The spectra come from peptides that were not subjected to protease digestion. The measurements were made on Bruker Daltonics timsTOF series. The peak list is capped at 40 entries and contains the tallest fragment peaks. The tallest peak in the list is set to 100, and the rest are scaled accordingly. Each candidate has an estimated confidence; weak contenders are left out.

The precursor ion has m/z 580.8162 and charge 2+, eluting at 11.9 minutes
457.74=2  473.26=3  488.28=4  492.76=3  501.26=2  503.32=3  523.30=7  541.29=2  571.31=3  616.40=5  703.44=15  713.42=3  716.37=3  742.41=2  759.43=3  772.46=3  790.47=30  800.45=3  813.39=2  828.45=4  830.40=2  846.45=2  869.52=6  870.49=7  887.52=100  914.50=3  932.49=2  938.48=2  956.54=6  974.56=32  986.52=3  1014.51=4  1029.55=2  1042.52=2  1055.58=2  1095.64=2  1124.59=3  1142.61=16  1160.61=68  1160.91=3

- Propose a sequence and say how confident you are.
  DASPSSIRSLK, very high

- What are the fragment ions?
  887.52 (y8+), 1160.61 (precursor+), 974.56 (y9+), 790.47 (y7+), 703.44 (y6+), 870.49 (y8-NH3+), 523.30 (y10++), 869.52 (y8-H2O+), 956.54 (y9-H2O+), 616.40 (y5+), 1014.51 (b10+), 986.52 (a10+), 772.46 (y7-H2O+), 503.32 (y4+)

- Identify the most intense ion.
  The peak at m/z 887.52 comes from y8+, that is, the last 8 residues (PSSIRSLK), charge 1+.